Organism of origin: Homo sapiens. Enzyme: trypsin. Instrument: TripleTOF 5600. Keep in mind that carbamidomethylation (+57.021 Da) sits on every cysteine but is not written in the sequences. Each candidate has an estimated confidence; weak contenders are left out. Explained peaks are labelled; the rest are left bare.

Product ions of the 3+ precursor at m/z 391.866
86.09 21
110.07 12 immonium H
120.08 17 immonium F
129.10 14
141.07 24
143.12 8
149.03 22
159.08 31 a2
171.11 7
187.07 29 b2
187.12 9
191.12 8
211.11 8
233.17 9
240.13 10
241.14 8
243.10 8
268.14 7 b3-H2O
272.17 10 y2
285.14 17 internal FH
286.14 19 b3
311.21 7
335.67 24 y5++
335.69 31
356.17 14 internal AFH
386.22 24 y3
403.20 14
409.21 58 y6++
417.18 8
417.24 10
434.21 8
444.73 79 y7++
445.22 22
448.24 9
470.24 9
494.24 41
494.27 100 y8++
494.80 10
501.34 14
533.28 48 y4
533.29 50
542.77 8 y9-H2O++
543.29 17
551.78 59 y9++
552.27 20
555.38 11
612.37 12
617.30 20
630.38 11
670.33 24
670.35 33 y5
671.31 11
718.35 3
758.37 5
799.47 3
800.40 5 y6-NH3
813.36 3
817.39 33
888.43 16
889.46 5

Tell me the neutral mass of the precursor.
M = (m/z − 1.00728) × 3 = 1172.576 Da.

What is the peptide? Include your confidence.
ADVAFHFNPR [very high, 99%]